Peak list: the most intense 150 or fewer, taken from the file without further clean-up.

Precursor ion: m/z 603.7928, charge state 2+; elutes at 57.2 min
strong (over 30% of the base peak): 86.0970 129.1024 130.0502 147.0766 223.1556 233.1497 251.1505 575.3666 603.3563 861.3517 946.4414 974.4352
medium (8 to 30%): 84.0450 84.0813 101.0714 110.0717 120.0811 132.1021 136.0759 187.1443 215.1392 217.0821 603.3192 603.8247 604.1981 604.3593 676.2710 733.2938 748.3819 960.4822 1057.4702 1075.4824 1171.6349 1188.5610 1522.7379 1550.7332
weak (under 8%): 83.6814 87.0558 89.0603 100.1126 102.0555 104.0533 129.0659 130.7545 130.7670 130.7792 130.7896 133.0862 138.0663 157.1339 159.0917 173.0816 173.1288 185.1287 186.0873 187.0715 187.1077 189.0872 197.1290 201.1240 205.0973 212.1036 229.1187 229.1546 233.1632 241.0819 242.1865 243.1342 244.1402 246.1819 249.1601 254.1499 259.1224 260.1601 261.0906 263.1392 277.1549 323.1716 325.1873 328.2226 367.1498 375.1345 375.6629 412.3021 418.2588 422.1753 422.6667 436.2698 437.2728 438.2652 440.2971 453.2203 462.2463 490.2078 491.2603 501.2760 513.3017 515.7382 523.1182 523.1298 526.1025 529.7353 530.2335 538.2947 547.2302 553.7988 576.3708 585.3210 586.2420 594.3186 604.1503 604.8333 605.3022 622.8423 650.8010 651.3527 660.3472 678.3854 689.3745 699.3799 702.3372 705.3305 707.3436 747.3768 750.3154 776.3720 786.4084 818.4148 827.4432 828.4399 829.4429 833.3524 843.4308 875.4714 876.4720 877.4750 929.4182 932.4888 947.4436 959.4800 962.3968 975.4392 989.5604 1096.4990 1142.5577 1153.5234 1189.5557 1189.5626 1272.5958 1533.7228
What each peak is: 84.0450 -> E-H2O immonium, 86.0970 -> L/I immonium, 101.0714 -> Q immonium, 102.0555 -> E immonium, 104.0533 -> M immonium, 132.1021 -> y1, 215.1392 -> y2-H2O, 233.1497 -> y2, 328.2226 -> y3-H2O, 367.1498 -> b7^2+, 422.1753 -> b8-H2O^2+, 422.6667 -> b8-NH3^2+, 490.2078 -> b4, 513.3017 -> y5-H2O, 529.7353 -> b10-NH3^2+, 547.2302 -> b5, 676.2710 -> b6, 733.2938 -> b7, 833.3524 -> a8, 861.3517 -> b8, 946.4414 -> a9, 947.4436 -> a9 M+1, 974.4352 -> b9, 975.4392 -> b9 M+1, 1057.4702 -> b10-H2O, 1075.4824 -> b10
Possible sequences:
1) SRMDGEGQLTL	firm, 99%
Modifications: none; Error: +0.0 ppm; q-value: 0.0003; Taxon: Homo sapiens; Precursor neutral mass: 1205.571 Da

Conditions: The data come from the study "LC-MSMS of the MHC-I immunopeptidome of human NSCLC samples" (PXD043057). The sample under study is from Homo sapiens. Undigested sample; no protease applied. Analysis was carried out on orbitrap.